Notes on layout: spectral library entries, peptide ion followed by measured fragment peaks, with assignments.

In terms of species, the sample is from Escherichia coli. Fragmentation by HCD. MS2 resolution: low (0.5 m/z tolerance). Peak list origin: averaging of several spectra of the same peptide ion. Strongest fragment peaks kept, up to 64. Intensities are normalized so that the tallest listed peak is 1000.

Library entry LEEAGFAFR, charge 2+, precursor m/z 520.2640
215.15 [724] (a2);
228.21 [194];
234.05 [101];
243.17 [354] (b2);
244.19 [140];
246.13 [165];
258.13 [144];
272.17 [85];
275.24 [270];
286.14 [89];
300.17 [76];
303.20 [148];
306.23 [85];
327.92 [91];
329.19 [234];
371.33 [103];
372.24 [181] (b3);
390.21 [110];
393.33 [128] (y3);
414.25 [85];
416.32 [145];
428.23 [77];
442.27 [165];
461.32 [388];
487.87 [435];
494.40 [134];
499.25 [127];
533.41 [128];
534.26 [96];
540.47 [83] (y4);
559.76 [182];
574.35 [308];
597.37 [336] (y5);
598.43 [156] (y5+i);
599.58 [93];
616.94 [356];
645.47 [309];
646.46 [153];
647.45 [147];
668.42 [357] (y6);
669.43 [86] (y6+i);
673.52 [152];
674.42 [81];
715.33 [83];
723.91 [129];
745.46 [93];
774.47 [84];
779.47 [116] (y7-H2O);
780.42 [117] (y7-NH3);
797.44 [803] (y7);
798.42 [293] (y7+i);
813.45 [89];
814.54 [149];
831.50 [1000];
832.47 [246];
926.49 [289] (y8);
927.57 [132] (y8+i);
930.53 [220];
987.62 [844];
988.60 [217];
1118.63 [244];
1119.71 [96];
1232.70 [184];
1233.83 [81]
How sure: 99%